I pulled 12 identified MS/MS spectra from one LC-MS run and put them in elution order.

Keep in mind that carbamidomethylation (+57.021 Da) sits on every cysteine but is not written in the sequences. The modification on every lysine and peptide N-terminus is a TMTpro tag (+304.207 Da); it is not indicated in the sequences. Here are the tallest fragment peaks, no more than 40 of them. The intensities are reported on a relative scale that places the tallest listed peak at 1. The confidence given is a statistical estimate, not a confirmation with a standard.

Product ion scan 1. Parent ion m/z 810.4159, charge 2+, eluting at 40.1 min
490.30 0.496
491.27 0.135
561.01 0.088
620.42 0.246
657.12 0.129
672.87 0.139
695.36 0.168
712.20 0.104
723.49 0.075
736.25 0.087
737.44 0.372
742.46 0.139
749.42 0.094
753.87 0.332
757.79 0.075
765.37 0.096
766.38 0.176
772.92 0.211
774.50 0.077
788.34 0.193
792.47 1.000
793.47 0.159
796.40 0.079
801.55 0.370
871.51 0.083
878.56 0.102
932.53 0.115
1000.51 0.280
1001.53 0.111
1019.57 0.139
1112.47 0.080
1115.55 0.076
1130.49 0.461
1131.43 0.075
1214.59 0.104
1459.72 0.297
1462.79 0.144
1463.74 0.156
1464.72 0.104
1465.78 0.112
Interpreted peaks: 490.30: y_4, 742.46: y_6, 871.51: y_7, 1000.51: y_8, 1115.55: y_9, 1214.59: y_10, 620.42: b_3, 749.42: b_4, 878.56: b_5, 1130.49: b_7, 672.87: b_9^2, 723.49: b_10^2, 1112.47: b_7-H2O, 801.55: precursor-H2O^2, 491.27: y_4 13C, 1001.53: y_8 13C, 1131.43: b_7 13C
Best hit: TVDEEHDTITR (very high)
Calculated mass: 1618.8123 Da | Share of listed intensity explained: 41% | Cleavages seen: 8 of 10

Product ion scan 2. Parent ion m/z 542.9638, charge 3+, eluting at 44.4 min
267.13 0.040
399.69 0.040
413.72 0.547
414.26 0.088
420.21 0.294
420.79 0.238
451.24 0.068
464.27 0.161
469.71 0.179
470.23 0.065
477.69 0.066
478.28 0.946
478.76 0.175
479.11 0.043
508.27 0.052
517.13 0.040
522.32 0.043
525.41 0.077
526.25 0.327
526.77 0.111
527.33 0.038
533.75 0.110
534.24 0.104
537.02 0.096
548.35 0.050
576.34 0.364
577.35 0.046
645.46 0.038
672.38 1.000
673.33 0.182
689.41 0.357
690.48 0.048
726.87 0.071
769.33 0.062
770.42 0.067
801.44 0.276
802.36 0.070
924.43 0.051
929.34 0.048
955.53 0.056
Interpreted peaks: 672.38: y_6, 801.44: y_7, 469.71: y_8^2, 526.25: y_9^2, 576.34: b_3, 689.41: b_4, 413.72: b_5^2, 955.53: b_6, 478.28: b_6^2, 726.87: b_11^2, 548.35: a_3, 537.02: precursor-H2O^3, 673.33: y_6 13C, 690.48: b_4 13C, 802.36: y_7 13C
Best hit: AAEIHEPTAVER (very high)
Calculated mass: 1625.8698 Da | Share of listed intensity explained: 68% | Cleavages seen: 5 of 11

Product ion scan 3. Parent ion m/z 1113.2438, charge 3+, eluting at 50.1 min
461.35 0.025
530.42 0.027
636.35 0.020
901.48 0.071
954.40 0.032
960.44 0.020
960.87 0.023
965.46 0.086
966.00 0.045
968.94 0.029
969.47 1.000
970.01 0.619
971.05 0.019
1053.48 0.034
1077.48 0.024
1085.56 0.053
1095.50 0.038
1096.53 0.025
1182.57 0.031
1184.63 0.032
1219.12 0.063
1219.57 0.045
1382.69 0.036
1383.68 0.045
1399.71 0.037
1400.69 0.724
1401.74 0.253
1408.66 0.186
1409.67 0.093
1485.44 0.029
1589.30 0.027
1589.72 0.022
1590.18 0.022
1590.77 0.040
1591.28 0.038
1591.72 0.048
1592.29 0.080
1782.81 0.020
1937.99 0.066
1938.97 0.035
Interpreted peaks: 636.35: y_6, 1053.48: y_10, 1182.57: y_11, 1408.66: y_13, 1937.99: y_15, 969.47: y_15^2, 1077.48: y_17^2, 1219.12: y_20^2, 901.48: b_5, 1085.56: b_7, 1184.63: b_8, 1400.69: b_10, 965.46: b_12^2, 1485.44: b_22^2, 1382.69: b_10-H2O, 1383.68: b_10-NH3, 1401.74: b_10 13C, 1409.67: y_13 13C, 1938.97: y_15 13C
Best hit: TENHDAIVTDPKPEEVTGCPVAHGR (high)
Calculated mass: 3336.7018 Da | Share of listed intensity explained: 69% | Cleavages seen: 9 of 24

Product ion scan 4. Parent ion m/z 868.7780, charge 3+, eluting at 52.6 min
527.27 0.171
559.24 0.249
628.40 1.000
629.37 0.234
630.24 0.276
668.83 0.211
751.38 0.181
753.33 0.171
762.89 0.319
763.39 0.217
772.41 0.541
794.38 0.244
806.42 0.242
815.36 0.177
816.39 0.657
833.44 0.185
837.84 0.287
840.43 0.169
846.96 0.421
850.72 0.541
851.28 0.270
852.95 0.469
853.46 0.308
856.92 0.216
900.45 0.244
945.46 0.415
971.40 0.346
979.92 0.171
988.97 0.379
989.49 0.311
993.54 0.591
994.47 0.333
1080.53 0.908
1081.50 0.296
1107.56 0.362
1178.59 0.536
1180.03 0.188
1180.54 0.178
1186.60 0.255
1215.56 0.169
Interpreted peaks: 628.40: y_6, 772.41: y_8, 900.45: y_9, 971.40: y_10, 1186.60: y_12, 762.89: y_15^2, 806.42: y_16^2, 794.38: b_5, 993.54: b_7, 1080.53: b_8, 753.33: b_12^2, 852.95: b_14^2, 945.46: b_16^2, 988.97: b_17^2, 1180.03: b_21^2, 1215.56: b_22^2, 629.37: y_6 13C, 994.47: b_7 13C, 1081.50: b_8 13C
Best hit: STATEAQSPLQSQAQGSPADVAR (high)
Calculated mass: 2603.3112 Da | Share of listed intensity explained: 55% | Cleavages seen: 12 of 22

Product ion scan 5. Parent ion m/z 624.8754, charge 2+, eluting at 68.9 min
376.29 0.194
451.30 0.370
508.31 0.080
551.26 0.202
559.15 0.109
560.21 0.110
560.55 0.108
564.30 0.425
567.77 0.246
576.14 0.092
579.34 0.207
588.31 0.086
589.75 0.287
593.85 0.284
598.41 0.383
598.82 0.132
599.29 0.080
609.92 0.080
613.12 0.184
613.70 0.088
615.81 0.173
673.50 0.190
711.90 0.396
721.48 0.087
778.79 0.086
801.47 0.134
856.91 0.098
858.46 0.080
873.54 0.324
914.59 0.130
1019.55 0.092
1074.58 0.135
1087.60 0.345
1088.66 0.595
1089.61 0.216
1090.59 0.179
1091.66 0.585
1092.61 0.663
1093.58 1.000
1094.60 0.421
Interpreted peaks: 873.54: y_7, 376.29: b_1, 560.55: b_3, 673.50: b_4, 801.47: b_5, 914.59: b_6, 1074.58: b_7, 615.81: precursor-H2O^2
Best hit: AALLQLCR (high)
Calculated mass: 1247.7345 Da | Share of listed intensity explained: 14% | Cleavages seen: 6 of 7

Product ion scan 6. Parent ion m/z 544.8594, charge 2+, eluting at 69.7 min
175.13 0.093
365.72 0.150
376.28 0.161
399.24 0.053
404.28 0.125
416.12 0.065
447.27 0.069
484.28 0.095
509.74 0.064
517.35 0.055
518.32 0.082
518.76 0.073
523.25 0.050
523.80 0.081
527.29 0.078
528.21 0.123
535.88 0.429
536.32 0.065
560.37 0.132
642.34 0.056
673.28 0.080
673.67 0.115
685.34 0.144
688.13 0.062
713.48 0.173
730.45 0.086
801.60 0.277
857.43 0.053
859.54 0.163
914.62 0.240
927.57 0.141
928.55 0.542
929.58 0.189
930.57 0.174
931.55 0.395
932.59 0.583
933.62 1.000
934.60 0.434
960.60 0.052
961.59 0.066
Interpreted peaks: 175.13: y_1, 642.34: y_6, 713.48: y_7, 376.28: b_1, 447.27: b_2, 560.37: b_3, 730.45: b_5, 801.60: b_6, 914.62: b_7, 399.24: y_4-NH3, 535.88: precursor-H2O^2
Best hit: AALIGALR (very high)
Calculated mass: 1087.7038 Da | Share of listed intensity explained: 25% | Cleavages seen: 6 of 7

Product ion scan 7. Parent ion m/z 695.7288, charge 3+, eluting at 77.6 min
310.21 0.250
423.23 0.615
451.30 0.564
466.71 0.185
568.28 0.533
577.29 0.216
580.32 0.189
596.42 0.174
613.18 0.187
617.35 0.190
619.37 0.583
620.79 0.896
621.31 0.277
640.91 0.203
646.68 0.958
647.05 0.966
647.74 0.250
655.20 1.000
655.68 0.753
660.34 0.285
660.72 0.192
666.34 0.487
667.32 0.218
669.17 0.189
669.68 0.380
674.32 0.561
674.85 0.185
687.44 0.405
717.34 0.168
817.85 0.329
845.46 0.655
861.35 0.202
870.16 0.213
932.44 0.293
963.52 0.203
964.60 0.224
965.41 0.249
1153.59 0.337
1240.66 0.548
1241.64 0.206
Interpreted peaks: 451.30: y_1, 619.37: y_3, 310.21: y_3^2, 845.46: y_5, 423.23: y_5^2, 932.44: y_6, 466.71: y_6^2, 1153.59: b_8, 577.29: b_8^2, 1240.66: b_9, 620.79: b_9^2, 669.68: b_10^2, 817.85: b_13^2, 568.28: b_8-H2O^2, 660.34: b_10-H2O^2, 1241.64: b_9 13C
Best hit: LETGTFSISPEPAK (high)
Calculated mass: 2084.1651 Da | Share of listed intensity explained: 44% | Cleavages seen: 5 of 13

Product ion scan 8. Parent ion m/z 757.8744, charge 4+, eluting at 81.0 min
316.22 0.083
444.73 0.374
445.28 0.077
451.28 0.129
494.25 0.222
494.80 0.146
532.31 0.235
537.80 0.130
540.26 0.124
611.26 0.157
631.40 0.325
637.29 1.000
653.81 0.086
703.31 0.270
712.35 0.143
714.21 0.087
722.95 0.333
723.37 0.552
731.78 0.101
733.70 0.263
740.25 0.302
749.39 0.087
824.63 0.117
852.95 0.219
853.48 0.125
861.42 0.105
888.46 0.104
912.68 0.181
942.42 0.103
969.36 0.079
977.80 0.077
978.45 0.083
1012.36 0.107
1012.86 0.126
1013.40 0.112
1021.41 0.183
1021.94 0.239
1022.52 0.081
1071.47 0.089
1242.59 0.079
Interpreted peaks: 540.26: y_4, 861.42: y_7, 653.81: y_11^2, 942.42: y_16^2, 977.80: y_17^2, 1021.94: y_18^2, 1071.47: y_19^2, 532.31: b_3, 631.40: b_4, 888.46: b_6, 444.73: b_6^2, 912.68: b_15^2, 1242.59: b_10-H2O, 852.95: b_14-H2O^2, 703.31: y_5 or y_12^2
Best hit: AGVVQEVSADYVTVTNDDGTYTTYR (high)
Calculated mass: 3027.4634 Da | Share of listed intensity explained: 35% | Cleavages seen: 10 of 24

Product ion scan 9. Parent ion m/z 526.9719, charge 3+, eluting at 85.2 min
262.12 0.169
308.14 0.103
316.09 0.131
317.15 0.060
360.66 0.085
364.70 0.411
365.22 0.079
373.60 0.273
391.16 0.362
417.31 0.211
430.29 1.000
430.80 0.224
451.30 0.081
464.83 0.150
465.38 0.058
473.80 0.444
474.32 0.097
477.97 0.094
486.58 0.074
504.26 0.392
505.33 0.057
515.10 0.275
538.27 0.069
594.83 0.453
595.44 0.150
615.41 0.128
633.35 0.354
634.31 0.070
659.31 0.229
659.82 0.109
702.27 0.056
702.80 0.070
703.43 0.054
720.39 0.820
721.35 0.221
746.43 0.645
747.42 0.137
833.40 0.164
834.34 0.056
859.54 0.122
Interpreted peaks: 262.12: y_2, 391.16: y_3, 504.26: y_4, 720.39: y_6, 360.66: y_6^2, 833.40: y_7, 417.31: y_7^2, 746.43: b_4, 859.54: b_5, 430.29: b_5^2, 538.27: b_7^2, 594.83: b_8^2, 659.31: b_9^2, 702.80: b_10^2, 702.27: y_6-H2O, 615.41: b_3-H2O, 464.83: b_6-H2O^2 or y_8-H2O^2, 473.80: y_8^2 or b_6^2, 633.35: b_3 or y_5, 505.33: y_4 13C, 721.35: y_6 13C, 747.42: b_4 13C, 834.34: y_7 13C
Best hit: QLSLISELESR (very high)
Calculated mass: 1577.8949 Da | Share of listed intensity explained: 73% | Cleavages seen: 6 of 10

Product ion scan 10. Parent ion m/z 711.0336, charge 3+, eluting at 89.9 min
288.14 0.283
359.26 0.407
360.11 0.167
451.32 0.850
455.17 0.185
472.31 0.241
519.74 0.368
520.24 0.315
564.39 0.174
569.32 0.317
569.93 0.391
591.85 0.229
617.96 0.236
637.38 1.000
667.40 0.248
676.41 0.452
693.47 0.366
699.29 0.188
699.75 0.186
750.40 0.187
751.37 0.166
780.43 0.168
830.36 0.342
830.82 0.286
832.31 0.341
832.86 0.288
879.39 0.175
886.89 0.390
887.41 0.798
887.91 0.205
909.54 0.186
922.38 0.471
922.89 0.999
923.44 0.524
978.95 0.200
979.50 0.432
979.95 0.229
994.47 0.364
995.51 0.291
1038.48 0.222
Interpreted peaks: 288.14: y_2, 359.26: y_3, 472.31: y_4, 750.40: y_6, 879.39: y_7, 994.47: y_8, 676.41: y_11^2, 667.40: b_3, 780.43: b_4, 909.54: b_5, 1038.48: b_6, 569.32: b_7^2, 830.36: b_11^2, 887.41: b_12^2, 922.89: b_13^2, 978.95: b_14^2, 617.96: b_8-H2O^2, 995.51: y_8 13C
Best hit: FTNLEEVDEDYIALR (very high)
Calculated mass: 2130.0806 Da | Share of listed intensity explained: 44% | Cleavages seen: 11 of 14

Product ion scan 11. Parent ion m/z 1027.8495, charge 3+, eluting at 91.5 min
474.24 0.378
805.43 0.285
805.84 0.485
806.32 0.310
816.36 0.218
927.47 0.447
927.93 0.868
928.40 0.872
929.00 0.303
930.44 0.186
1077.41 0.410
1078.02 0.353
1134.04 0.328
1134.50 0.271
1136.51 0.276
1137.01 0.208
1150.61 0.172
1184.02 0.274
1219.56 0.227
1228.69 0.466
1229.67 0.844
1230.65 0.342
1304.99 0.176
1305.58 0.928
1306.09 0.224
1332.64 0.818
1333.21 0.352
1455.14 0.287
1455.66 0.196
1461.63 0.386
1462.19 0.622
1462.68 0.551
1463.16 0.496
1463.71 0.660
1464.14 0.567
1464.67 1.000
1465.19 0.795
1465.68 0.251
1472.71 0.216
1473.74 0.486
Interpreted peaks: 474.24: y_4, 816.36: y_8, 1228.69: y_11, 1472.71: y_13, 1136.51: y_20^2, 805.43: b_11^2, 927.93: b_13^2, 1077.41: b_15^2, 1134.04: b_16^2, 1304.99: b_20^2, 1455.66: y_13-NH3, 1150.61: b_7-NH3
Best hit: DYVESLRPETDEDWLIVAGDVAER (high)
Calculated mass: 3080.5263 Da | Share of listed intensity explained: 23% | Cleavages seen: 6 of 23

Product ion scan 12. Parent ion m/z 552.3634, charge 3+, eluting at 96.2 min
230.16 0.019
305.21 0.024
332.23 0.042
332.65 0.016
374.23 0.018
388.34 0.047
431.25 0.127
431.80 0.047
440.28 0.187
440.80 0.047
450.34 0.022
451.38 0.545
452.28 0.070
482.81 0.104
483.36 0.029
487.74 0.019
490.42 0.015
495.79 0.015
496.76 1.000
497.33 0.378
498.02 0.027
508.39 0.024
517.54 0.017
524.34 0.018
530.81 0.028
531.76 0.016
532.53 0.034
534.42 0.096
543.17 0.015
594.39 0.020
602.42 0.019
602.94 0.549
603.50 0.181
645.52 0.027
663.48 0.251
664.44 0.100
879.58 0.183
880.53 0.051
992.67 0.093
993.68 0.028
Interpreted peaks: 451.38: y_1, 663.48: y_3, 332.23: y_3^2, 879.58: b_5, 440.28: b_5^2, 992.67: b_6, 645.52: y_3-H2O, 431.25: b_5-H2O^2, 496.76: b_6^2 or y_6^2, 880.53: b_5 13C, 993.68: b_6 13C
Best hit: FVITNIIVK (very high)
Calculated mass: 1654.0679 Da | Share of listed intensity explained: 56% | Cleavages seen: 3 of 8

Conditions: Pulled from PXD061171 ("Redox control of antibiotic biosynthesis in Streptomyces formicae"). In terms of species, the sample is from Streptomyces formicae. Recorded for this sample: material: whole-cell biomass; medium: SFM agar; time: 5 days growth. Protease used: trypsin. Instrument: Orbitrap Eclipse, CID. Expect fragment mass errors of up to 0.5 m/z.